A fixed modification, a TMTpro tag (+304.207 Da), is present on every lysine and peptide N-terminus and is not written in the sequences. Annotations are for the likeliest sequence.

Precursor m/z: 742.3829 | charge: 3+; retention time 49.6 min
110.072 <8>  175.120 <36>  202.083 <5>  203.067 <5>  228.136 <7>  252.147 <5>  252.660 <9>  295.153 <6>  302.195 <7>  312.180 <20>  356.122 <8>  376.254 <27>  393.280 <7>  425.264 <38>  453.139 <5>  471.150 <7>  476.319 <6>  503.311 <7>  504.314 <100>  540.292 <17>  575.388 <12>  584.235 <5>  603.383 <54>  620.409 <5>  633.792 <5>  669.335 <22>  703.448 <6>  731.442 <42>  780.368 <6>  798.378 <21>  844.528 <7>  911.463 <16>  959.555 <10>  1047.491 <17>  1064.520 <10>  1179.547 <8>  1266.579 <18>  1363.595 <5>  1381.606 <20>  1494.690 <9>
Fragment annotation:
175.120: y1 +R
312.180: y2 +H
425.264: y3 +I
540.292: y4 +D
669.335: y5 +E
798.378: y6 +E
911.463: y7 +L
1064.520: y8 +H[+15.9949]
1179.547: y9 +D
1266.579: y10 +S
633.792: y10++
1381.606: y11 +D
1494.690: y12 +L
376.254: b1 +A
504.314: b2 +Q
603.383: b3 +V
731.442: b4 +Q
844.528: b5 +L
959.555: b6 +D
295.153: y2-NH3
780.368: y6-H2O
1047.491: y8-NH3
1363.595: y11-H2O
476.319: a2
575.388: a3
703.448: a4
203.067: int. DS
228.136: int. QV
356.122: int. SDH[+15.9949]
471.150: int. DSDH[+15.9949]
110.072: immonium H
Match: AQVQLDSDH[+15.9949]LEEDIHR (fairly high)
Mods: oxidation on H9 | Chemical formula: C87[13C]7H150N26[15N]2O34 | Calculated monoisotopic mass: 2224.1045 Da | Matched intensity: 91% | Backbone bonds with an ion: 15 of 15 | Protein match: Neurofilament medium polypeptide (Nefm, P08553) | Precursor neutral mass: 2224.127 Da | Residues whose order the peaks leave open: none

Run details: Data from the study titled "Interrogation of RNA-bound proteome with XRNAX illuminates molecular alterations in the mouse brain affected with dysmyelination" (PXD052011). Organism of origin: Mus musculus. The study used XRNAX RNA-protein interactome capture after UV crosslinking of mouse brain homogenates to profile RNA-bound proteins in dysmyelinated (shiverer) brain compared with wild type, alongside whole brain proteomics. Homogenization by cryo-pulverization or Dounce homogenization was also compared. Samples were TMT-multiplexed, so each run holds several conditions. Sample conditions: material: whole brain. Protease for the digest: trypsin. Fragmentation was carried out by HCD, with Q Exactive HF-X as the instrument.